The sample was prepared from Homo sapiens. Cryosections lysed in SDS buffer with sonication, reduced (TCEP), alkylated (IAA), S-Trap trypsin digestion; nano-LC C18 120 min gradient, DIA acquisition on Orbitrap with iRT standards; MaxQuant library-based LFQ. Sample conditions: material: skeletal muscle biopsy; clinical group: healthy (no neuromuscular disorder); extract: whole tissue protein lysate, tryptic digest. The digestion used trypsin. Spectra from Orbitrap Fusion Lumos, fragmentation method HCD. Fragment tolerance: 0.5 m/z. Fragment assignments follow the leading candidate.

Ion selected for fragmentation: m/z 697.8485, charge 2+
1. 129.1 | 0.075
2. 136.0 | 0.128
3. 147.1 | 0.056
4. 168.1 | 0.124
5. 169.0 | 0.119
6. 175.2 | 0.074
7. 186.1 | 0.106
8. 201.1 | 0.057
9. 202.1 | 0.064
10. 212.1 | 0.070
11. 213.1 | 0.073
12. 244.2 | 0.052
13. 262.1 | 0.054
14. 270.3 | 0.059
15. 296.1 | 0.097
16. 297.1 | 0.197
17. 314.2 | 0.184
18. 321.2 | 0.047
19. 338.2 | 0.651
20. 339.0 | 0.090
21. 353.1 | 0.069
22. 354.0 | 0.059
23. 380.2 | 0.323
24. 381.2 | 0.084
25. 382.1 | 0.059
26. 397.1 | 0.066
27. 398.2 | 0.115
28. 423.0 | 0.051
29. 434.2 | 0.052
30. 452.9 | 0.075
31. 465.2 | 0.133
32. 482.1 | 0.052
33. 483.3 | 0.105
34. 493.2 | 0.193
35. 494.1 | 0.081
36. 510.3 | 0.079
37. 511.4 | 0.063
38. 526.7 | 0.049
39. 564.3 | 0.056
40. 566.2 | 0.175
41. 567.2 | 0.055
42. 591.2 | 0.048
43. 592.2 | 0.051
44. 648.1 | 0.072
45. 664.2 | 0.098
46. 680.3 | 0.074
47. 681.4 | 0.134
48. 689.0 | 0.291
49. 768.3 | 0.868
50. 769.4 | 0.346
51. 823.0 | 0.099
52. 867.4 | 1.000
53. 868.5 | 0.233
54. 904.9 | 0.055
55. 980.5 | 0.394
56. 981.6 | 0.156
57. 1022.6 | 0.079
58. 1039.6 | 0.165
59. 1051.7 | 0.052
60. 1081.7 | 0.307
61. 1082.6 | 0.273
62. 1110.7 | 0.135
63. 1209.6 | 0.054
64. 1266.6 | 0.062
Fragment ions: immonium Y = 136.0, b2-H2O = 168.1, y1 = 175.2, b2 = 186.1, b3-H2O = 296.1, b3-NH3 = 297.1, b3 = 314.2, y2-NH3 = 321.2, y2 = 338.2, b4-H2O = 397.1, b4-NH3 = 398.2, y7++ = 434.2, b5-H2O = 510.3, y4 = 566.2, y4 isotope = 567.2, y5-NH3 = 664.2, y5 = 681.4, parent-H2O++ = 689.0, y6 = 768.3, y6 isotope = 769.4, y7 = 867.4, y7 isotope = 868.5, y8 = 980.5, y8 isotope = 981.6, b10-H2O = 1039.6, y9 = 1081.7, y10 = 1209.6, y11 = 1266.6
Peptide: QGQTLVSDIDYR
Match confidence: secure, 99%
Other possibilities: -
PTMs: none | Elemental formula: C59H95N17O22 | Calculated mass: 1393.6838 Da | Precursor error: -0.9 ppm | Cleavages seen: 10 of 11 | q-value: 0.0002 | Protein's organism: Homo sapiens | Residues whose order the peaks leave open: I9-D10